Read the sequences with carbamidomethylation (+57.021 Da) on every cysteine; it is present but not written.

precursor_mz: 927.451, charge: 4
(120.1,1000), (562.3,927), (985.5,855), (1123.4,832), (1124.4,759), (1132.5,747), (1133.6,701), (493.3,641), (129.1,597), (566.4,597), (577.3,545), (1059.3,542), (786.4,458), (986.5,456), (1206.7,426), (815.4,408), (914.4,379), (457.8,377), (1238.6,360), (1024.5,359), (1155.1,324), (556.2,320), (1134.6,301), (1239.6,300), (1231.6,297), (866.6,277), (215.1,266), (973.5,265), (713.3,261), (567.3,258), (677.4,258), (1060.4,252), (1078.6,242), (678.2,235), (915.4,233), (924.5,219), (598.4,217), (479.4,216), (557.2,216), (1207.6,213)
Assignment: KIGYNPAAVAFVPISGWHGDNM[Oxidation]LEPSTNM[Oxidation]PWFK, 90%
PTMs: oxidation on M22 and oxidation on M29; Intensity explained: 51%; Backbone bonds with an ion: 7 of 32; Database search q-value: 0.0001; Protein match: Elongation factor 1-alpha 1 (eEF1alpha1, P08736); Position in protein: 180-212; Species: Drosophila melanogaster
Fragment matches: y4 (577.3), y9 (1123.4), y9^2 (562.3), y21^2 (1238.6), b8 (815.4), b9 (914.4), b9^2 (457.8), b10 (985.5), b10^2 (493.3), b11 (1132.5), b12 (1231.6), y1-H2O (129.1), imm. F (120.1), b9+i (915.4), b10+i (986.5)

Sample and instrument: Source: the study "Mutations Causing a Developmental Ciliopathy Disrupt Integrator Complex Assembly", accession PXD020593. Organisms in this study: Drosophila melanogaster and Homo sapiens. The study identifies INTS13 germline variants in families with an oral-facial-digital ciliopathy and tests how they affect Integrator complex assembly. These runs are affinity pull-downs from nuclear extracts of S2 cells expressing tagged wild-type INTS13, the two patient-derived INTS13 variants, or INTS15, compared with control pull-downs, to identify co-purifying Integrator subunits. Sample conditions: strain: S2. Enzymatic digestion was performed using trypsin. Acquired on Orbitrap Fusion. MS2 resolution: low (0.5 m/z tolerance).